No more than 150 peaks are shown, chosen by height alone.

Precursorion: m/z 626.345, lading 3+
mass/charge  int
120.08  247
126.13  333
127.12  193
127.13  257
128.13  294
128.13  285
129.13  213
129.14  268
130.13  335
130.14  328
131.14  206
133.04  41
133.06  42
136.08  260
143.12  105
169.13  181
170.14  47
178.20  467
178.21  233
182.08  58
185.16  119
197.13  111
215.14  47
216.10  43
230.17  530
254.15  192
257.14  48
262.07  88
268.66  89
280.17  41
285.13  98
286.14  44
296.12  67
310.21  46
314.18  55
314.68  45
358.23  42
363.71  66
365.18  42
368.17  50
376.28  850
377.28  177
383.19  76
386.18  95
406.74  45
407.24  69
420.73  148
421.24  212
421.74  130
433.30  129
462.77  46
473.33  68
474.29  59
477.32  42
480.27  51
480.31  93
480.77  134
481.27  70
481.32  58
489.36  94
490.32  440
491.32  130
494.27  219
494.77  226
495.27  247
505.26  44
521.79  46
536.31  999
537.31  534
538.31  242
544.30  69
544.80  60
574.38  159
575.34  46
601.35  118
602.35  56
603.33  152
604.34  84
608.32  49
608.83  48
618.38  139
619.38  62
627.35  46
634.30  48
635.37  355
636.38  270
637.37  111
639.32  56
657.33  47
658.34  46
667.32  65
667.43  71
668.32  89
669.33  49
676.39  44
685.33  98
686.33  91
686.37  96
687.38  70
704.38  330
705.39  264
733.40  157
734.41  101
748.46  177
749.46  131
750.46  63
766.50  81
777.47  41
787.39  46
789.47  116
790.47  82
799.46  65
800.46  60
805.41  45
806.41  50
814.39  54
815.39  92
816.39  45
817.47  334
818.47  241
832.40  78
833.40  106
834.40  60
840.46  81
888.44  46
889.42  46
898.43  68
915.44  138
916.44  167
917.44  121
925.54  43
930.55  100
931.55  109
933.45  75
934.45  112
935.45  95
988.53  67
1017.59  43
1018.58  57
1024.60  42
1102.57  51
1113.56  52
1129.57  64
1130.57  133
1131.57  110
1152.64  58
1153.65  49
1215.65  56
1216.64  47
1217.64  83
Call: EGITFHFTPVLVC[Carbamidomethyl]K[TMT6plex] (99%)
Backbone bonds with an ion: 7 of 13
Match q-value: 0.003
Protein: ADP-dependent glucokinase (Adpgk, Q8VDL4)
Species: Mus musculus
Fragment matches: y2 = 536.31, y1 = 376.28, y2 13C = 537.31, tag ion = 230.17, y3 = 635.37, reporter = 130.13, reporter = 126.13, reporter = 130.14, reporter = 128.13, reporter = 128.13, y3 13C = 636.38, reporter = 129.14, reporter = 127.13, imm. F = 120.08, reporter = 129.13, reporter = 131.14, reporter = 127.12, y1 13C = 377.28, y4 = 748.46, b8-H2O = 915.44, y4 13C = 749.46, b6 = 685.33, TFH internal = 386.18, y2^2 = 268.66, b7 = 832.40, b4-H2O = 383.19, b8 = 933.45, b6-H2O = 667.32, b10 = 1129.57, y4 13C2 = 750.46, b7-H2O = 814.39, TFH-H2O internal = 368.17, a6 = 657.33, PVL internal = 310.21, imm. C(cam) = 133.04

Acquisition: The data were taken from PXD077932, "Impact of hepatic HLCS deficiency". Sample species: Mus musculus. Sample details: run type: fraction series; material: liver; genotype: Hlcs floxed; time: 24 h fasted; tmt mix: eGFP-injected control and iCre-injected Hlcs liver knockout; fraction: 8. The proteins had been digested by trypsin. MS/MS on Orbitrap Fusion Lumos, fragmentation by HCD.